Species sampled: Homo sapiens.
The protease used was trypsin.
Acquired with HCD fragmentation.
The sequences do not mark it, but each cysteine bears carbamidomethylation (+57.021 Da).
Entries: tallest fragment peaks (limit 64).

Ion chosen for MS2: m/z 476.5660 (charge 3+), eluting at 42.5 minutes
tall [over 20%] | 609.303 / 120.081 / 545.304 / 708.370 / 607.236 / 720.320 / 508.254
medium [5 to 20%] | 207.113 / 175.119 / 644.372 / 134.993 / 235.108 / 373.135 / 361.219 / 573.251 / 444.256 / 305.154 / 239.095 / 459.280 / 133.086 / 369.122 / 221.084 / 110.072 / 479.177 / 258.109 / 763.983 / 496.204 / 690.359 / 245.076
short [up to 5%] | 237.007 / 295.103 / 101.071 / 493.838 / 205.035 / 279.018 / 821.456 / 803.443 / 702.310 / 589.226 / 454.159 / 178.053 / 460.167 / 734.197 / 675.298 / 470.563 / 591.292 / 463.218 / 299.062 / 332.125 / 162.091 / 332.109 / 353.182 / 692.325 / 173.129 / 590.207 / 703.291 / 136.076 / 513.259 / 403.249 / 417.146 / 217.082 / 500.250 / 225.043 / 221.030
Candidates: {"FSDEQLVTM[+15.9949]SVR": "99%"}
Mods: oxidation on M9; Chemical formula: C60H98N16O22S; Calculated mass: 1426.6762 Da; Explained intensity: 77%; Residues the ladder does not order: F1-S2, D3-E4, S10-V11
Annotation:
- y(1), 175.119
- y(3), 361.219
- y(4), 508.254
- y(5), 609.303
- y(5)^2+, 305.154
- y(6), 708.370
- y(7), 821.456
- b(2), 235.108
- b(4), 479.177
- b(5), 607.236
- b(6), 720.320
- y(4)-CH4SO, 444.256
- y(5)-CH4SO, 545.304
- y(5)-H2O, 591.292
- y(6)-CH4SO, 644.372
- y(6)-H2O, 690.359
- y(7)-H2O, 803.443
- b(3)-H2O, 332.125
- b(5)-H2O, 589.226
- b(5)-NH3, 590.207
- b(6)-H2O, 702.310
- b(6)-NH3, 703.291
- a(2), 207.113
- a(6), 692.325
- prec-H2O^3+, 470.563
- DE-CO internal, 217.082
- DE internal, 245.076
- EQ internal, 258.109
- SDE internal, 332.109
- DEQ internal, 373.135
- SDEQ internal, 460.167
- immonium Q, 101.071
- immonium F, 120.081